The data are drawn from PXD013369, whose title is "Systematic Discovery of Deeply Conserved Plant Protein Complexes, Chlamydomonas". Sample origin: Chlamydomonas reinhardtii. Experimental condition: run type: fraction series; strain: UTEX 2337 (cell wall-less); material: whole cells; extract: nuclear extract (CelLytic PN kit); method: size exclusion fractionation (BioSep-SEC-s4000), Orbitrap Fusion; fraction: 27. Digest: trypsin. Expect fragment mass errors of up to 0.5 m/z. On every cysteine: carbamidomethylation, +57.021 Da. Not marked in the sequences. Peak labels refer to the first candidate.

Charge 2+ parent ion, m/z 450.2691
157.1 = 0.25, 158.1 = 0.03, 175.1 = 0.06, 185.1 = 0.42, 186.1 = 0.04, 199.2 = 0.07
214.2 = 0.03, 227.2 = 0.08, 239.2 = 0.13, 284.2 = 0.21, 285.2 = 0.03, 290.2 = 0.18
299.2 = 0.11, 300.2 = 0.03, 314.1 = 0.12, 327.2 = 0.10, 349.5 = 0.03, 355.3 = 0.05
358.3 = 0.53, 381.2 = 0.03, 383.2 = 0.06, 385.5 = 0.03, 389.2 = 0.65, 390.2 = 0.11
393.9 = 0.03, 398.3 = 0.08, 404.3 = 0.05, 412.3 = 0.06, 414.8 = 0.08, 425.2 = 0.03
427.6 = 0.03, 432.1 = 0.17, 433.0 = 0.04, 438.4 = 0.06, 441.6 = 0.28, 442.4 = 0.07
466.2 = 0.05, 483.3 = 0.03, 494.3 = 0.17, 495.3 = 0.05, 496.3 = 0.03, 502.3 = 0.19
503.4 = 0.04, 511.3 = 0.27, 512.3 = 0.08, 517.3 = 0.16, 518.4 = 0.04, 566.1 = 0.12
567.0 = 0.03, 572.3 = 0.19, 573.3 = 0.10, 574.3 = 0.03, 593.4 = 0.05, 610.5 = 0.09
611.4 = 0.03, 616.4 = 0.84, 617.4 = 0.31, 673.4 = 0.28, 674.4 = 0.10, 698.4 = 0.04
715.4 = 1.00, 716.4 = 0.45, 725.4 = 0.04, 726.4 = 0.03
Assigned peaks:
175.1	y1+
290.2	y2+
389.2	y3+
502.3	y4+
616.4	y5+
715.4	y6+
358.3	y6++
414.8	y7++
185.1	b2+
284.2	b3+
398.3	b4+
511.3	b5+
610.5	b6+
725.4	b7+
698.4	y6-NH3+
381.2	b4-NH3+
494.3	b5-NH3+
593.4	b6-NH3+
483.3	a5+
157.1	a2+ or y1-H2O+
390.2	y3+ 13C
495.3	b5-NH3+ 13C
503.4	y4+ 13C
512.3	b5+ 13C
611.4	b6+ 13C
617.4	y5+ 13C
716.4	y6+ 13C
Rank 1: ALVNLVDR
Probability correct: 0.99
PTMs: none; Intensity explained: 68%; Bonds covered: 7 of 7; From protein: Flagellar associated protein (CHLRE_12g487700v5, A0A2K3D2B3); Residues: 104-111; Organism: Chlamydomonas reinhardtii; Observed mass: 898.524 Da; Residues the ladder does not order: none